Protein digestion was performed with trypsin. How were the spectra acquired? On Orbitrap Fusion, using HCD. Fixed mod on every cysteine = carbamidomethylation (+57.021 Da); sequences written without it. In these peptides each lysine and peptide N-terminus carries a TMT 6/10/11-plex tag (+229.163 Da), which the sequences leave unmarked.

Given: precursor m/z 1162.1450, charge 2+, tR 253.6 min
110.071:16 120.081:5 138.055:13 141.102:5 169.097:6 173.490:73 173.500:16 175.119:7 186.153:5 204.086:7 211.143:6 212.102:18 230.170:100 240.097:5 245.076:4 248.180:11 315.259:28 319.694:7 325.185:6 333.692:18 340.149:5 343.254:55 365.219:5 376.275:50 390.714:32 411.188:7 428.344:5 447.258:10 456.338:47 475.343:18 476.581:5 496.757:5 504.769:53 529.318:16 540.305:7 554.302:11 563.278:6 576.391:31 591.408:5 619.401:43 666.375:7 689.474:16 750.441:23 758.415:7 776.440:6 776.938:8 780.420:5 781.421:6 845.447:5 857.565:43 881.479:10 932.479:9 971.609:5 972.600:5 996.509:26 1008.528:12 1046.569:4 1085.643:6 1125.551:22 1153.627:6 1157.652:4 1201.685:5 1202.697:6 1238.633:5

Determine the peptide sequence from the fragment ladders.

The precursor is at m/z 1162.1450, its charge is 2+, and its neutral mass is 2322.275 Da.

y series, reading in from the C-terminus, initial value water plus a proton (19.018):
y1 376.275: +357.257 = K(+229.16)
y2 475.343: +99.068 = V
y3 576.391: +101.048 = T
y4 689.474: +113.083 = L/I
y6 857.565: +168.091 = tentatively A + P, order unknown
y7 971.609: +114.044 = N
y8 1085.643: +114.034 = N
Last y ion to whole peptide (MH+): 1237.64 = a gap that this step does not resolve

b-ion ladder, read starting at the N-terminus, from a single proton (1.007):
b1 343.254: +342.247 = L/I with the terminal +229.16
b2 456.338: +113.084 = L/I
b3 619.401: +163.063 = Y
b4 750.441: +131.040 = M
b5 881.479: +131.038 = M
b6 996.509: +115.030 = D
b7 1125.551: +129.042 = E
b8 1238.633: +113.082 = L/I

From these steps alone: LLYMMDELNN[168.091 Da]LTVK. Mass does not tell L from I, so L stands for either.

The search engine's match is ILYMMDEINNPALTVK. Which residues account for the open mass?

168.091: PA, 168.090 by calculation
The peptide's calculated mass is 2322.273 Da.

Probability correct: 0.99
Annotated peaks: 376.28 = y1 +K; 475.34 = y2 +V; 576.39 = y3 +T; 689.47 = y4 +L; 857.57 = y6 +PA; 971.61 = y7 +N; 1085.64 = y8 +N; 343.25 = b1 +I; 456.34 = b2 +L; 619.40 = b3 +Y; 750.44 = b4 +M; 881.48 = b5 +M; 996.51 = b6 +D; 1125.55 = b7 +E; 1238.63 = b8 +I; 315.26 = a1; 428.34 = a2; 591.41 = a3; 1153.63 = precursor-NH3(2+); 141.10 = internal PA-CO; 169.10 = internal PA; 212.10 = internal NP; 245.08 = internal DE; 230.17 = tag ion